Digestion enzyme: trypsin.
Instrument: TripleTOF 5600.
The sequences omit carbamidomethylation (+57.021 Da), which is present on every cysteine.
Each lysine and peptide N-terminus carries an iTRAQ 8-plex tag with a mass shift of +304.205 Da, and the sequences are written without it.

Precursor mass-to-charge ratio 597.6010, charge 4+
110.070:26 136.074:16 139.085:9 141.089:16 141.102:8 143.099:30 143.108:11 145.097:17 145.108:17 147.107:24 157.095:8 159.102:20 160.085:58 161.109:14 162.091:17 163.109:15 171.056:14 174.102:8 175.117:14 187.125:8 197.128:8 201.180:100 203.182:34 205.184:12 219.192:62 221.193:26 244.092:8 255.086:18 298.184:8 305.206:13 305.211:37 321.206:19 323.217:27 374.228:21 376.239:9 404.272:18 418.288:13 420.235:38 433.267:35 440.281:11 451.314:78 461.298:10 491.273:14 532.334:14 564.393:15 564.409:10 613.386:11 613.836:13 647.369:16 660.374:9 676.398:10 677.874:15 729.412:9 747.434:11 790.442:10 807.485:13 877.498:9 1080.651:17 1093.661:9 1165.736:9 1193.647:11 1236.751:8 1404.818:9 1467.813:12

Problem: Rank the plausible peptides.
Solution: DATSKDQLINELK
Estimated confidence: confident

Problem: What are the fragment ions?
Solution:
y1	451.314
b1	420.235
tag ion	305.211
b7 2+	677.874
b2	491.273
y4	807.485
b6 2+	613.836
b8	1467.813
y2	564.409
y4-NH3	790.442
b5-H2O	1093.661

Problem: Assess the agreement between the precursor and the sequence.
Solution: Calculation gives m/z 597.6032, hence an error of -3.6 ppm.

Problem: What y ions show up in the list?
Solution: y1, y2 and y4.

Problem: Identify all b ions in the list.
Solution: b1, b2, b6, b7 and b8.